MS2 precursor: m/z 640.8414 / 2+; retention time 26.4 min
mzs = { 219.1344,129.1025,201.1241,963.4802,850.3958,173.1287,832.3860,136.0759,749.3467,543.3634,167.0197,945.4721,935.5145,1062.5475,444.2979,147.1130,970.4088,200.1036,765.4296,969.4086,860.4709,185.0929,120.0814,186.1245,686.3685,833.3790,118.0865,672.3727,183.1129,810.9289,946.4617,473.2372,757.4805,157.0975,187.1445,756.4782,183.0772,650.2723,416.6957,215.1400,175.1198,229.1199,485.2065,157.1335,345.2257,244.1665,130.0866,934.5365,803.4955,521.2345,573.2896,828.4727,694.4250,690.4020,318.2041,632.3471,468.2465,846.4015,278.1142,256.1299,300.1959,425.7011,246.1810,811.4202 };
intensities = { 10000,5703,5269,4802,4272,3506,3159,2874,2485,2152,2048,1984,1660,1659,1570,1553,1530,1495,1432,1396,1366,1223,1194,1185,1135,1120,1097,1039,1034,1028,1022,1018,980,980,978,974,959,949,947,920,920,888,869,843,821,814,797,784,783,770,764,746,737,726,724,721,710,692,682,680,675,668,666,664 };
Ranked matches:
  YNKDEVTIVTV [99%]
PTMs: none | Elemental formula: C57H93N13O20 | Backbone bonds with an ion: 7 of 10 | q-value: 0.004 | Species: Methanococcus maripaludis | Precursor neutral mass: 1279.668 Da | Cleavage: one end was not made by the enzyme | Order taken from the database: Y1-N2, K3-D4, E5-V6
Matched peaks:
- y1, 118.0865
- Y immonium, 136.0759
- int. TI-CO, 187.1445
- y2-H2O, 201.1241
- int. TI, 215.1400
- y2, 219.1344
- int. EV, 229.1199
- b2, 278.1142
- y3-H2O, 300.1959
- y3, 318.2041
- b7-H2O^2+, 416.6957
- b7^2+, 425.7011
- b8-H2O^2+, 473.2372
- b4, 521.2345
- b6, 749.3467
- b7-H2O, 832.3860
- b7, 850.3958
- b8-H2O, 945.4721
- b8-NH3, 946.4617
- b8, 963.4802
- b9, 1062.5475

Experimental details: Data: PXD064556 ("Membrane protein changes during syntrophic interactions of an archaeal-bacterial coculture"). Species in the dataset: Nitratidesulfovibrio vulgaris str. Hildenborough and Methanococcus maripaludis S2. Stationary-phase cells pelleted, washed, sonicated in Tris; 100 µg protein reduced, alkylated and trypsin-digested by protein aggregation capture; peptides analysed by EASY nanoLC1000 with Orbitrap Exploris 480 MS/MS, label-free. Sample details: treatment: monoculture; material: whole cells; medium: CCMA medium, anaerobic, 37 °C; time: stationary phase. The protein sample was treated with trypsin for digestion. How were the spectra acquired? On Orbitrap Exploris 480, using HCD.